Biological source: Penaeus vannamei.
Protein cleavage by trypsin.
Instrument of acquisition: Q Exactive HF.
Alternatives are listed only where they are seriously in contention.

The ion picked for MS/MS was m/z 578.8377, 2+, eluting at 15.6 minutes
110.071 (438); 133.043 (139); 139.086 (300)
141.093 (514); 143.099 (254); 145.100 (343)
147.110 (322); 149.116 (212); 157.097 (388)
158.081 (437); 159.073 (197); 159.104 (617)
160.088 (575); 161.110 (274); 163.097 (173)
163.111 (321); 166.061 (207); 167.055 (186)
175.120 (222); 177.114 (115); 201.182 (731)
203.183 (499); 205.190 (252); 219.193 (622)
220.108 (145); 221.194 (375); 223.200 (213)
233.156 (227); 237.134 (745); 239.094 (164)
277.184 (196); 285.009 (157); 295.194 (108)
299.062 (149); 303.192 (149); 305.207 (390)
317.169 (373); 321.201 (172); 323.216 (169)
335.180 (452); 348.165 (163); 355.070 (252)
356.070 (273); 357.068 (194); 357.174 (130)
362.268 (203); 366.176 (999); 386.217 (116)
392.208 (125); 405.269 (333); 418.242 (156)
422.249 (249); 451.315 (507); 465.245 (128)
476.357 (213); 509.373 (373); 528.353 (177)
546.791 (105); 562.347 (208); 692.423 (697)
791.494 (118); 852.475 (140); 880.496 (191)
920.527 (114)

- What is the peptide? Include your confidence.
  VHEVPSGK(+304.21), 0.95

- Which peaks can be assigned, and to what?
  imm(H) (110.071), b2 (237.134), b3-H2O (348.165), b3 (366.176), y1 (451.315), b4 (465.245), y4 (692.423), y5 (791.494), y6 (920.527)

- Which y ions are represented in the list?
  y1, y4, y5 and y6.